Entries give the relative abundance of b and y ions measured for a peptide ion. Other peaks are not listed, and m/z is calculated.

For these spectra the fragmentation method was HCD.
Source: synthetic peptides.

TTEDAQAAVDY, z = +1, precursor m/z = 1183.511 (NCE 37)
203.10 (100) = b2+;
332.15 (17) = b3+;
447.17 (78) = b4+;
467.21 (20) = y4+;
518.21 (41) = b5+;
646.27 (16) = b6+;
717.30 (26) = b7+

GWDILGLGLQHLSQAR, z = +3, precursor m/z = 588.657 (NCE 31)
175.12 (10) = y1+;
244.11 (68) = b2+;
246.16 (7) = y2+;
356.20 (8) = y6++;
359.14 (87) = b3+;
374.21 (5) = y3+;
420.23 (3) = y7++;
461.25 (30) = y4+;
472.22 (19) = b4+;
476.77 (6) = y8++;
505.28 (41) = y9++;
561.82 (18) = y10++;
574.33 (24) = y5+;
585.30 (4) = b5+;
590.33 (100) = y11++;
642.32 (2) = b6+;
646.88 (93) = y12++;
703.42 (21) = y13++;
711.39 (46) = y6+;
760.93 (42) = y14++;
839.45 (29) = y7+;
952.53 (6) = y8+;
1009.55 (26) = y9+;
1122.64 (2) = y10+;
1179.66 (14) = y11+;
1292.74 (2) = y12+

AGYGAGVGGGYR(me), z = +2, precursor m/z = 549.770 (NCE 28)
129.07 (3) = b2+;
189.13 (5) = y1+;
292.13 (9) = b3+;
349.15 (16) = b4+;
409.22 (2) = y3+;
420.19 (5) = b5+;
466.24 (12) = y4+;
485.74 (7) = y10++;
523.26 (100) = y5+;
576.28 (1) = b7+;
622.33 (24) = y6+;
679.35 (90) = y7+;
750.39 (37) = y8+;
807.41 (70) = y9+;
970.47 (4) = y10+;
1027.50 (1) = y11+

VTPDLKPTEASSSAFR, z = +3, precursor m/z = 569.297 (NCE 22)
201.12 (27) = b2+;
480.26 (2) = y4+;
567.29 (3) = y5+;
647.34 (6) = y12++;
654.32 (3) = y6+;
704.86 (3) = y13++;
753.38 (100) = y14++;
1052.50 (3) = y10+

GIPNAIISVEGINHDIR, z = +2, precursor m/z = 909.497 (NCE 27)
175.12 (3) = y1+;
288.20 (10) = y2+;
453.25 (5) = b5+;
566.33 (9) = b6+;
654.33 (5) = y5+;
679.41 (4) = b7+;
824.44 (100) = y7+;
953.48 (12) = y8+;
1052.55 (5) = y9+;
1139.58 (24) = y10+;
1252.66 (23) = y11+;
1365.75 (6) = y12+;
1436.79 (3) = y13+;
1530.79 (4) = b15+;
1550.83 (3) = y14+